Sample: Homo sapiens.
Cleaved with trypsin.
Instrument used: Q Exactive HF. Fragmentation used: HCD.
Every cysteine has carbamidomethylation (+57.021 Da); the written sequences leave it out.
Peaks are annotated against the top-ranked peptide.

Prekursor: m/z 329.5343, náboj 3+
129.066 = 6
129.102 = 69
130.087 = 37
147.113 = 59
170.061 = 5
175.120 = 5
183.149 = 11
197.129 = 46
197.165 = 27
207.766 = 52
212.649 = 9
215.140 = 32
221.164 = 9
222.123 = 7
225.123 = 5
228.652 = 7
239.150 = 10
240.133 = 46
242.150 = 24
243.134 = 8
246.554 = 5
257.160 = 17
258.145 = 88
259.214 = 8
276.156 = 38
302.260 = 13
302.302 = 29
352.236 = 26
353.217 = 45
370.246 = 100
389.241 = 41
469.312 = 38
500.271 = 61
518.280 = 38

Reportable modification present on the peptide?
Nope.

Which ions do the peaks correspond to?
y1 = 147.11, y2 = 276.16, y3 = 389.24, y4 = 518.28, b2 = 257.16, b3 = 370.25, b4 = 469.31, y1-18 = 129.10, y1-17 = 130.09, y2-18 = 258.15, y4-18 = 500.27, b2-18 = 239.15, b2-17 = 240.13, b3-18 = 352.24, b3-17 = 353.22, int EI-28 = 215.14, int EI-18 = 225.12, int QL = 242.15, int EI = 243.13

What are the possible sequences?
* KQLVEIEK, confident